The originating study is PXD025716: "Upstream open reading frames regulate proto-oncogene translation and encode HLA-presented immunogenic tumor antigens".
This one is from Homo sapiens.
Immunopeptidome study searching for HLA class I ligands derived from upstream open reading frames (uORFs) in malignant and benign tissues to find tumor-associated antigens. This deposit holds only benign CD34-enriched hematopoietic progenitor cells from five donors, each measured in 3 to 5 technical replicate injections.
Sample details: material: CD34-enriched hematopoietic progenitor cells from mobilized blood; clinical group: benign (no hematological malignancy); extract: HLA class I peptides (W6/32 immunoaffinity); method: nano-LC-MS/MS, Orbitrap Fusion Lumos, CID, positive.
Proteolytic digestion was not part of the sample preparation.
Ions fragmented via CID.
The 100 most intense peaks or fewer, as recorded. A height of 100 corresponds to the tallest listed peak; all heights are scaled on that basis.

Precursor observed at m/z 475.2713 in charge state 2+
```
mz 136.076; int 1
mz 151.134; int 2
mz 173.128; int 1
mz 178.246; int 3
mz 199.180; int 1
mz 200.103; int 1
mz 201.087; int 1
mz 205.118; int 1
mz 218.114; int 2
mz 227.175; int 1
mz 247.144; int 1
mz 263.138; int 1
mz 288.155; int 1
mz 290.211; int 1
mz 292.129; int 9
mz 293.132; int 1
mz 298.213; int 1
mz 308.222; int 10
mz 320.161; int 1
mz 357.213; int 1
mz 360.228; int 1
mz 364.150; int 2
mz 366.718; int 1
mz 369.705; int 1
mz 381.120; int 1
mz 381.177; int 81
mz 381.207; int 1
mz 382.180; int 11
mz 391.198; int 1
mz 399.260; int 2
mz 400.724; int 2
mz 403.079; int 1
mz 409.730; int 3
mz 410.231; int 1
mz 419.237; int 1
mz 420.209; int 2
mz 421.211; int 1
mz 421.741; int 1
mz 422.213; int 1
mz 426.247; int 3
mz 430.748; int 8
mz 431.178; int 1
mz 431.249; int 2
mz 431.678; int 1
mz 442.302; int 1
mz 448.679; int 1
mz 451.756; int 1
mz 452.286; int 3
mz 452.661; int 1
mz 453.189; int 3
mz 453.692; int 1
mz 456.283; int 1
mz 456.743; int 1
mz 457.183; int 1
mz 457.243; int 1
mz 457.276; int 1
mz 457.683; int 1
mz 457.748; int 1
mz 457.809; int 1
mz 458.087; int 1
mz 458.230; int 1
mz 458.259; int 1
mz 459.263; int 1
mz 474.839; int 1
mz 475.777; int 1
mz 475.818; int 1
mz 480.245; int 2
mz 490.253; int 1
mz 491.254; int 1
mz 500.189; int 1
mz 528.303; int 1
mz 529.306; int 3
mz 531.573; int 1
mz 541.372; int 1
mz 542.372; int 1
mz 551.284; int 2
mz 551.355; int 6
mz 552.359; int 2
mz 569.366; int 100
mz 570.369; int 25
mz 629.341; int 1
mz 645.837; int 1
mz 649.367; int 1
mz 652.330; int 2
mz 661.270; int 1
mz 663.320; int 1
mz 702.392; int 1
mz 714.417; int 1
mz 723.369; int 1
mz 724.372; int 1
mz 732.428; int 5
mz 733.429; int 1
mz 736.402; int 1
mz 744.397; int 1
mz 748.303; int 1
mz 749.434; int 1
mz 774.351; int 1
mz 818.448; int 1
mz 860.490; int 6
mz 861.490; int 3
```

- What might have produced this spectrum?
  ILATAVYQA
P(correct): 99%

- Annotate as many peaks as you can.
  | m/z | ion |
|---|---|
| 136.076 | Imm-Y |
| 199.180 | a2+ |
| 200.103 | y2-H2O+ |
| 201.087 | y2-NH3+ |
| 218.114 | y2+ |
| 227.175 | b2+ |
| 263.138 | int VY |
| 292.129 | int YQ |
| 293.132 | int YQ M+1 |
| 298.213 | b3+ |
| 357.213 | int LATA |
| 364.150 | y3-NH3+ |
| 381.177 | y3+ |
| 382.180 | y3+ M+1 |
| 391.198 | int VYQ |
| 399.260 | b4+ |
| 452.286 | b5-H2O+ |
| 480.245 | y4+ |
| 541.372 | a6+ |
| 551.284 | y5+ |
| 551.355 | b6-H2O+ |
| 552.359 | b6-H2O+ M+1 |
| 569.366 | b6+ |
| 570.369 | b6+ M+1 |
| 652.330 | y6+ |
| 714.417 | b7-H2O+ |
| 723.369 | y7+ |
| 724.372 | y7+ M+1 |
| 732.428 | b7+ |
| 733.429 | b7+ M+1 |
| 818.448 | y8-H2O+ |
| 860.490 | b8+ |
| 861.490 | b8+ M+1 |

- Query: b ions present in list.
  b2, b3, b4, b6, b7 and b8.

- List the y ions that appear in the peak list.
  y2, y3, y4, y5, y6 and y7.

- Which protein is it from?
  Mediator of RNA polymerase II transcription subunit 4 (MED4, Q9NPJ6), residues 120 to 128.